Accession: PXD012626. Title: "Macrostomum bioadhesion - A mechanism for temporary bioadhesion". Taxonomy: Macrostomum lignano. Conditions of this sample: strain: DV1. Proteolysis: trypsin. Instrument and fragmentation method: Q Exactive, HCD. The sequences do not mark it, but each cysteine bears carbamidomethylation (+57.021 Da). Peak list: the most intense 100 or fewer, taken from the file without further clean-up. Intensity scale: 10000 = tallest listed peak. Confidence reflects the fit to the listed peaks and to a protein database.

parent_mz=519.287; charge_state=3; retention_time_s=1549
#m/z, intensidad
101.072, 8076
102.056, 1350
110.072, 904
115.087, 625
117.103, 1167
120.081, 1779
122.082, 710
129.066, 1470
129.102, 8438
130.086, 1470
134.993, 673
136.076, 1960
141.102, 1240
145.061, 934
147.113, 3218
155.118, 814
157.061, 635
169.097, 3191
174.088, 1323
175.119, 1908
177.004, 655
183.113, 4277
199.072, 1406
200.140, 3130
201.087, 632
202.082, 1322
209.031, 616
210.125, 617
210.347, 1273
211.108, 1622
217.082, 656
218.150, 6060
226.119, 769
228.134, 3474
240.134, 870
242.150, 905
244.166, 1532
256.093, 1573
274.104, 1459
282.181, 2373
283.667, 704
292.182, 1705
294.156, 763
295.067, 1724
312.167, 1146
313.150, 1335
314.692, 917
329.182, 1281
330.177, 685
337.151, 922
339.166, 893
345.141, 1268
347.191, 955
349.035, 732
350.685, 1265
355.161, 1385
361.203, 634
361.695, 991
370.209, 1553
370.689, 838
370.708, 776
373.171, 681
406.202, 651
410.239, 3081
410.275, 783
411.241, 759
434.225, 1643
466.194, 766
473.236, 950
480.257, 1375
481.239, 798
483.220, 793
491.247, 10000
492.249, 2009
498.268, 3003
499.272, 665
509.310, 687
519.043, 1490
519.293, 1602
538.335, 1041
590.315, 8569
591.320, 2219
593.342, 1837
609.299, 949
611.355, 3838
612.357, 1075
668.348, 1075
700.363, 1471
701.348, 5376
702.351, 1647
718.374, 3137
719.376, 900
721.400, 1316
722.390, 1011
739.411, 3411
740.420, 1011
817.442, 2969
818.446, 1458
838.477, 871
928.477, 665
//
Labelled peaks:
| m/z | ion |
|---|---|
| 147.11 | y1 |
| 218.15 | y2 |
| 347.19 | y3 |
| 434.23 | y4 |
| 491.25 | y5 |
| 590.32 | y6 |
| 718.37 | y7 |
| 817.44 | y8 |
| 721.40 | y14²⁺ |
| 202.08 | b2 |
| 330.18 | b3 |
| 498.27 | b5 |
| 611.36 | b6 |
| 739.41 | b7 |
| 370.21 | b7²⁺ |
| 838.48 | b8 |
| 129.10 | y1-H2O |
| 130.09 | y1-NH3 |
| 200.14 | y2-H2O |
| 329.18 | y3-H2O |
| 473.24 | y5-H2O |
| 700.36 | y7-H2O |
| 701.35 | y7-NH3 |
| 350.69 | y7-H2O²⁺ |
| 928.48 | y9-NH3 |
| 312.17 | b3-H2O |
| 313.15 | b3-NH3 |
| 480.26 | b5-H2O |
| 481.24 | b5-NH3 |
| 593.34 | b6-H2O |
| 722.39 | b7-NH3 |
| 361.20 | b7-H2O²⁺ |
| 361.70 | b7-NH3²⁺ |
| 174.09 | a2 |
| 141.10 | internal PA-CO |
| 145.06 | internal GS |
| 169.10 | internal PA |
| 199.07 | internal SE-H2O |
| 201.09 | internal EA |
| 217.08 | internal SE |
| 228.13 | internal QV |
| 242.15 | internal IQ |
| 256.09 | internal GSE-H2O |
| 274.10 | internal GSE |
| 282.18 | internal PAI |
| 345.14 | internal GSEA |
| 373.17 | internal VGSE |
| 410.24 | internal PAIQ |
| 410.28 | internal KPAI |
| 509.31 | internal PAIQV |
| 101.07 | immonium Q |
| 102.06 | immonium E |
| 370.71 | b7²⁺ iso1 |
| 411.24 | internal PAIQ iso1 |
| 492.25 | y5 iso1 |
| 499.27 | b5 iso1 |
| 591.32 | y6 iso1 |
| 612.36 | b6 iso1 |
| 702.35 | y7-NH3 iso1 |
| 719.38 | y7 iso1 |
| 740.42 | b7 iso1 |
| 818.45 | y8 iso1 |
Proposed sequence: NSKPAIQVQVGSEAK
Confidence: confident
PTMs: none
Molecular formula: C66H114N20O23
Intensity explained: 75%
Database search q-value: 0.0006
Measured neutral mass: 1554.839 Da